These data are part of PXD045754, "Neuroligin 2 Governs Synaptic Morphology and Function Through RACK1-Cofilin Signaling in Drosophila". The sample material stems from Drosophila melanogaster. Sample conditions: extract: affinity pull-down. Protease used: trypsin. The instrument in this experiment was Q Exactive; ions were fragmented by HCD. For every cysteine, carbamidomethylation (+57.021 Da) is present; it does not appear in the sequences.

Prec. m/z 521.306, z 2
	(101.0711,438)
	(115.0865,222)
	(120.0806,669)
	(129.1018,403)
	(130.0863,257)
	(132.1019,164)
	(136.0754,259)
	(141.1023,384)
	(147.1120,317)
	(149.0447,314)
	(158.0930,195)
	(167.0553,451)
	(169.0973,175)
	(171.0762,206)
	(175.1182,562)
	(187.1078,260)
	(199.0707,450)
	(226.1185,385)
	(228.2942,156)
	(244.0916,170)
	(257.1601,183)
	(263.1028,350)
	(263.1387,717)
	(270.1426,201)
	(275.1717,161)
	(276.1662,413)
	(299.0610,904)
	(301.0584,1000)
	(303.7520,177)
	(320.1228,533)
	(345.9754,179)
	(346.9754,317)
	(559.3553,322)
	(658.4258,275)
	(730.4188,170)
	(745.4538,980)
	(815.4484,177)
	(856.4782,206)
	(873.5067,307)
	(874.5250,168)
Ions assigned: 175.1182 = y1 +R; 559.3553 = y5; 658.4258 = y6 +V; 745.4538 = y7 +S; 873.5067 = y8 +Q; 169.0973 = b2 +AP; 158.0930 = y1-NH3; 856.4782 = y8-NH3; 141.1023 = a2; 101.0711 = imm. Q
Proposed sequence: APQSVTILGR (99%)
Modified residues: none
Calculated mass: 1040.5978 Da
Explained intensity: 27%
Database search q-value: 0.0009
Species: Drosophila melanogaster